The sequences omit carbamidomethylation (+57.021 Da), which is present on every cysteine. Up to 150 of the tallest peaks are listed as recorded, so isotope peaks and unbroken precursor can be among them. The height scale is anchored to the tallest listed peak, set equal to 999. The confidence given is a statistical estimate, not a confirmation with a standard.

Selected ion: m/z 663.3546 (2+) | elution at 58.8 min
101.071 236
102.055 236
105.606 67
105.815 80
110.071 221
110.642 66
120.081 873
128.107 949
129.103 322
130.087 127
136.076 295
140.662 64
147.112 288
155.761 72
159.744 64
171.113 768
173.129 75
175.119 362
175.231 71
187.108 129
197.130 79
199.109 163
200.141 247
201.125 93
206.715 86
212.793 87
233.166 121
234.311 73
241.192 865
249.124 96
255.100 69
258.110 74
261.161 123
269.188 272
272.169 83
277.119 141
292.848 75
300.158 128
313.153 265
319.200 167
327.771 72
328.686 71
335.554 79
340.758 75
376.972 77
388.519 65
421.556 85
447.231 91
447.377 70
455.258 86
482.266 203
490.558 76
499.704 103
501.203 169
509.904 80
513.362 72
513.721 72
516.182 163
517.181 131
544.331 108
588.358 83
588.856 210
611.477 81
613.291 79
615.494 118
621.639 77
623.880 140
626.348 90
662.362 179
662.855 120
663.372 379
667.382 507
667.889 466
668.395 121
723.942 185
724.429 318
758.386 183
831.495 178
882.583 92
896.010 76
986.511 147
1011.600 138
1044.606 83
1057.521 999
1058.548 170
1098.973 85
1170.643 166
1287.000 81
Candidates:
  (ac)-IIADIFEYTAK: near certain, 99%
PTMs: acetylation on the N-terminus
Molecular formula: C63H96N12O19
Error: +2.4 ppm
Matched intensity: 40%
Bond coverage: 6 of 10
Protein: Methylmalonyl-CoA mutase, mitochondrial (MMUT, P22033)
Observed mass: 1324.695 Da
Residues the ladder does not order: I1-I2, A3-D4, F6-E7, T9-A10
Fragment annotation: 102.06 E immonium, 120.08 F immonium, 128.11 a1, 129.10 y1-H2O, 130.09 y1-NH3, 136.08 Y immonium, 147.11 y1, 200.14 y2-H2O, 201.13 y2-NH3, 241.19 a2, 269.19 b2, 300.16 internal IAD, 319.20 y3, 447.23 internal ADIF, 455.26 b4, 482.27 y4, 758.39 y6, 1057.52 y9

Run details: Source organism: Homo sapiens. Proteolysis was carried out with trypsin. The data were collected using HCD fragmentation.